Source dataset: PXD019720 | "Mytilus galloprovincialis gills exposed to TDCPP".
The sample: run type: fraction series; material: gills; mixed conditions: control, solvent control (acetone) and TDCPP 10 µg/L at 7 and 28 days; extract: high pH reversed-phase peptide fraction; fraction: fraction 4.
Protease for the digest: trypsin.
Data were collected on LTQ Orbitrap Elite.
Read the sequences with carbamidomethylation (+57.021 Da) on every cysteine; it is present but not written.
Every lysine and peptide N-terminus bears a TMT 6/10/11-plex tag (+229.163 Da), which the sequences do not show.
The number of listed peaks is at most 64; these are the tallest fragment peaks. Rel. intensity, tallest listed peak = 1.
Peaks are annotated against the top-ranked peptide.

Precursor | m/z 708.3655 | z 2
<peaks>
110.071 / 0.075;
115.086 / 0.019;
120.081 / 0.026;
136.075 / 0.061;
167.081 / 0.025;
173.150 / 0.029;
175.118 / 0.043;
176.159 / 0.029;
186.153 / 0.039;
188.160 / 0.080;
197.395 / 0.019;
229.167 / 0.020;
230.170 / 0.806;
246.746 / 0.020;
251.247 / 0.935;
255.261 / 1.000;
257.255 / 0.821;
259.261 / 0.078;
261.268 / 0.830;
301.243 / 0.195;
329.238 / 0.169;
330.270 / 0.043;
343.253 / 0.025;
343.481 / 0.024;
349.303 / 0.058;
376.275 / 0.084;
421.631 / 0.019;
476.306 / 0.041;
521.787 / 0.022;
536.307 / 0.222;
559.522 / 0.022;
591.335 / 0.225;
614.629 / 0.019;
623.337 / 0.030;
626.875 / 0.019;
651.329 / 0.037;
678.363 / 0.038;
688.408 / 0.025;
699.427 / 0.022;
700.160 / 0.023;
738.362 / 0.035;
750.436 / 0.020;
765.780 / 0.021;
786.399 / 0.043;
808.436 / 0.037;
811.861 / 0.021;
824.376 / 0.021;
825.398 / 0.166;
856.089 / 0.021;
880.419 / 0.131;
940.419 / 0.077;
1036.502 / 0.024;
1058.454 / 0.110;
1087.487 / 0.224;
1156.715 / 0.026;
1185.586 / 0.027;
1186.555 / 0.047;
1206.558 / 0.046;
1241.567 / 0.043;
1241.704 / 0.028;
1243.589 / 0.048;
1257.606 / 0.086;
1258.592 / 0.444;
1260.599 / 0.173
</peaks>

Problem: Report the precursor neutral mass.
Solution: Taking the proton mass 1.00728 off the m/z and then multiplying by 2 gives 1414.716 Da.

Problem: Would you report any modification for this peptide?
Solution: No, none to report.

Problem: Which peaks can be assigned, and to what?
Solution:
  376.275 y1 +K
  536.307 y2 +C
  651.329 y3 +D
  738.362 y4 +S
  825.398 y5 +S
  940.419 y6 +D
  1087.487 y7 +F
  329.238 b1 +V
  476.306 b2 +F
  591.335 b3 +D
  678.363 b4 +S
  880.419 b6 +SD
  301.243 a1
  120.081 immonium F
  230.170 tag ion

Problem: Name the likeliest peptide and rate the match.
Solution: VFDSSDCK
Reliability: confident, 99%

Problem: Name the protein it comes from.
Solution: JmjC domain-containing protein (MGAL_10B059642, A0A8B6CQ69), residues 297 to 304 (other genes whose proteins hold it: 1).